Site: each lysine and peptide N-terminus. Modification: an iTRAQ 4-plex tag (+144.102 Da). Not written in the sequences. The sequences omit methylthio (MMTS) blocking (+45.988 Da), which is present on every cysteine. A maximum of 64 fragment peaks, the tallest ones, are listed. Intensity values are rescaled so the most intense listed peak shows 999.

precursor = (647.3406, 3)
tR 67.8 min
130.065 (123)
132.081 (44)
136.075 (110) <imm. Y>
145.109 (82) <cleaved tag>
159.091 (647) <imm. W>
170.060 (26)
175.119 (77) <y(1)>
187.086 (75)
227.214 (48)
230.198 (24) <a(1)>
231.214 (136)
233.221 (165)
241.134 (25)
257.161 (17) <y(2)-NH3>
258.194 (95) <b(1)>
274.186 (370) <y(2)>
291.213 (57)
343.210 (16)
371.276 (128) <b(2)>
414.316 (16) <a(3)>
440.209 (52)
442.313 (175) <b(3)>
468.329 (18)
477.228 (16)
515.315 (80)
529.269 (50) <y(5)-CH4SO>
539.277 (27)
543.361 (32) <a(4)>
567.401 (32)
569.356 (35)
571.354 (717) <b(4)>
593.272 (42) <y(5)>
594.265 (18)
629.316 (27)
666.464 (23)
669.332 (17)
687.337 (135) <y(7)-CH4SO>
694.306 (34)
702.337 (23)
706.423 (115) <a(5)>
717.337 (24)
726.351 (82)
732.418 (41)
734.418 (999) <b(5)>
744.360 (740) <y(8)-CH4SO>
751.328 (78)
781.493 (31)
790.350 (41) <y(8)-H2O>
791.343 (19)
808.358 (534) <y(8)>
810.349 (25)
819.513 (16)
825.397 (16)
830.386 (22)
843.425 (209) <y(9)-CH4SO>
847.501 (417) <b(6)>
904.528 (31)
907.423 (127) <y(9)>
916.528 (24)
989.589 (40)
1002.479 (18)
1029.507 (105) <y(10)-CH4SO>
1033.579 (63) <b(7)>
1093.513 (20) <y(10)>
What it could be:
  IIAEYIWVGGTGM(ox)DVR - very strong, 99%
Bond coverage: 11 of 15 | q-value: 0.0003 | Neutral mass: 1939.000 Da | Order not shown by the fragments: G9-T11, G12-D14

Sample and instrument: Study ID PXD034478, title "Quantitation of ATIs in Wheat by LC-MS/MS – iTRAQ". The study covers Triticum aestivum and Triticum turgidum subsp. durum. Amylase/trypsin inhibitors (ATIs) were silenced in common wheat (Bobwhite, by RNAi) and durum wheat (Svevo, by CRISPR-Cas9 editing), and controls and silenced lines were compared by several LC-MS/MS quantitation approaches. In this iTRAQ dataset each durum or common wheat repetition combined the control cultivar (two channels) and one silenced line (two channels) in a 4-plex, fractionated into 12 high-pH fractions. Cleavage enzyme: trypsin. The mass spectrometer used for acquisition was Q Exactive HF.